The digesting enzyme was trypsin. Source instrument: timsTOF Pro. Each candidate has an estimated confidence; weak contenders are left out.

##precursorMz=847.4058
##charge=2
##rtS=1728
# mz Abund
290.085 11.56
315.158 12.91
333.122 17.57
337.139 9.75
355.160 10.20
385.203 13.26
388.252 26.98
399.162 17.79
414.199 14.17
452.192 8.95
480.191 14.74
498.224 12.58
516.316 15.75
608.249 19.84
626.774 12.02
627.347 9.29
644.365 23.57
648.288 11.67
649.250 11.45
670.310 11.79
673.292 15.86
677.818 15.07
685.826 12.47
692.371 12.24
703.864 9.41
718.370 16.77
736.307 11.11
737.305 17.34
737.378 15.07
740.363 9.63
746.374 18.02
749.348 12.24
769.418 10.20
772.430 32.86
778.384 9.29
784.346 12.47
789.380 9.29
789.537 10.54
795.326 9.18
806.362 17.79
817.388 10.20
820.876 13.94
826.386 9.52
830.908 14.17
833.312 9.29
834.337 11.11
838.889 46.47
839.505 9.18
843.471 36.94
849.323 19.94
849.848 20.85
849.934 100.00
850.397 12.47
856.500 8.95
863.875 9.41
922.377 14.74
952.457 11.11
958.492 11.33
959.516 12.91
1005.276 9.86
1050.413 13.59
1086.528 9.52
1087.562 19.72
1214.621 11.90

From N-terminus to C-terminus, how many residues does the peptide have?
14 amino acid residues.

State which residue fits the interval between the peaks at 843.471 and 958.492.
Gap of 115.021 observed, consistent with residue mass 115.027 for aspartate (D).

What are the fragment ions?
b3 at 333.122, y3 at 388.252, a4 at 452.192, b4 at 480.191, y4 at 516.316, b5 at 608.249, y5-17 at 627.347, y5 at 644.365, b6 at 736.307, y6 at 772.430, b7-18 at 833.312, parent-17(2+) at 838.889, y7 at 843.471, b8 at 922.377, y8 at 958.492, b9 at 1050.413, y10 at 1214.621

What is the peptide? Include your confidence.
  GM(+15.99)QFQQDAQQQLQK, 0.99

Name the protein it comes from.
OmpH family outer membrane protein (FSA04_16420, A0A5C6K6X2), residues 95 to 108 (shared; other genes: 1).

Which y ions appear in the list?
y3, y4, y5, y6, y7, y8 and y10.

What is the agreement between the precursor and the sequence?
Compared with the calculated m/z (847.4018), the error amounts to +4.8 ppm.

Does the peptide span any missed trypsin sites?
None.